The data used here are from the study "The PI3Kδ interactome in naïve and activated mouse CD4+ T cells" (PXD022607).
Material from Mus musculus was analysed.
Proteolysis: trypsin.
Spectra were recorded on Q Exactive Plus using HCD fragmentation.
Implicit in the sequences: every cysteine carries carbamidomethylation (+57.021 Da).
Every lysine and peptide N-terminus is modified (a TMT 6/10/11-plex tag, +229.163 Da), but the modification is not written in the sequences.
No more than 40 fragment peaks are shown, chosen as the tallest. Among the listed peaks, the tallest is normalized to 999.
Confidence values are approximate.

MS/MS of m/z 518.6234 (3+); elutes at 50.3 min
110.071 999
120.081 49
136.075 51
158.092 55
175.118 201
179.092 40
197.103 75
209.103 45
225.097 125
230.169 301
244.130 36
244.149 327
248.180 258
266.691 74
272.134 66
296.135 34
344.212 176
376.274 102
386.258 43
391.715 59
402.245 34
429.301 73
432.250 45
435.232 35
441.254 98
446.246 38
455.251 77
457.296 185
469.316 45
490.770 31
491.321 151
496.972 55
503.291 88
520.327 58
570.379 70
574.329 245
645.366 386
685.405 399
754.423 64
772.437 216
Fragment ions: 175.118 y1; 402.245 y3; 503.291 y4; 574.329 y5; 645.366 y6; 391.715 y7(2+); 435.232 y8(2+); 344.212 b1; 457.296 b2; 570.379 b3; 685.405 b4; 772.437 b5; 455.251 b6(2+); 490.770 b7(2+); 158.092 y1-NH3; 272.134 y2-NH3; 754.423 b5-H2O; 446.246 b6-H2O(2+); 429.301 a2; 197.103 internal-SH-CO; 209.103 internal-HA; 225.097 internal-SH; 244.130 internal-AAT; 296.135 internal-SHA; 110.071 imm. H; 230.169 cleaved tag
Proposed peptide: NILDSHAATLNR (99%)
PTMs: only the fixed ones
Molecular formula: C63[13C]4H113N20[15N]O21
Theoretical neutral mass: 1552.8524 Da
Mass error: -2.6 ppm
Intensity explained: 75%